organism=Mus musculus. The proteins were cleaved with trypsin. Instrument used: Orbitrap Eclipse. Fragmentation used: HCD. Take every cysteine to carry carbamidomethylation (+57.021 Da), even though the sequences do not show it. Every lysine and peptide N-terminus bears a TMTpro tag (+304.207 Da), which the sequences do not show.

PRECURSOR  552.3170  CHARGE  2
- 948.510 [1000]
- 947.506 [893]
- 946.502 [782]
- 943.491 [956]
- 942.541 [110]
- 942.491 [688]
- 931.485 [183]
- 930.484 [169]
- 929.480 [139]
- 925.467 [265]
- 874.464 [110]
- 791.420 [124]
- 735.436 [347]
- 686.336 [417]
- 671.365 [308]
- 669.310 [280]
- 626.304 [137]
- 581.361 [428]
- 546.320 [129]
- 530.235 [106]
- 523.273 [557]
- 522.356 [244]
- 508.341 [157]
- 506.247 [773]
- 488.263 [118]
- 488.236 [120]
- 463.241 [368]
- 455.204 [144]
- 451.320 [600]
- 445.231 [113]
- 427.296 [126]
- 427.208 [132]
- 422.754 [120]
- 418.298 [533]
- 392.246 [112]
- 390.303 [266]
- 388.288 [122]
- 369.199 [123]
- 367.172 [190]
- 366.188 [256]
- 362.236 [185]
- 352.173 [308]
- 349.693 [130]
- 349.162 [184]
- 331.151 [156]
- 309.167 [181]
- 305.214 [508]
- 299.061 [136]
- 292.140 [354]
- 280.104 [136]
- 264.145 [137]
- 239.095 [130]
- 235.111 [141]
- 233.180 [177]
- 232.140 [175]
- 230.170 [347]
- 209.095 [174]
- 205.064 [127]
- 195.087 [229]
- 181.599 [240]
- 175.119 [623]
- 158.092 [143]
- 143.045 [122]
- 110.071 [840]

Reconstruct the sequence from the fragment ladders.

The precursor ion (m/z 552.3170, charge 2+) has a neutral mass of 1102.619 Da.

y series, C-terminal residue first, counted from water plus a proton (19.018):
y1 175.119: +156.101 = R
y2 232.140: +57.021 = G
y3 369.199: +137.059 = H
y5 523.273: +154.074 = a mass that would fit G + P
y6 686.336: +163.063 = Y
Between the last y ion and the whole peptide (MH+): 417.29 = L/I with the terminal +304.21

b series | from N-terminus | start H+ (1.007):
b1 418.298: +417.291 = L/I with the terminal +304.21
b2 581.361: +163.063 = Y
b4 735.436: +154.075 = a mass that would fit G + P
Beyond the last b ion, up to the whole peptide (MH+, less water): 350.18 = a stretch that the mass alone does not identify

From these steps alone: LY{154.075}HGR. L stands for leucine or isoleucine, which have the same mass.

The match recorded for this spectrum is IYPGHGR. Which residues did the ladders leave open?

154.075 Da is PG, whose residues add up to 154.074.
Calculated mass 1102.621 Da; observed 1102.619 Da.

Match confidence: 98%
Ions assigned: 110.07 [Imm-H], 506.25 [y5-NH3], 175.12 [y1], 523.27 [y5], 418.30 [b1], 305.21 [whole tag], 581.36 [b2], 686.34 [y6], 292.14 [internal PGH], 735.44 [b4], 352.17 [y3-NH3], 669.31 [y6-NH3], 390.30 [a1], 349.16 [internal PGHG], 232.14 [y2], 455.20 [internal YPGH], 158.09 [y1-NH3], 369.20 [y3]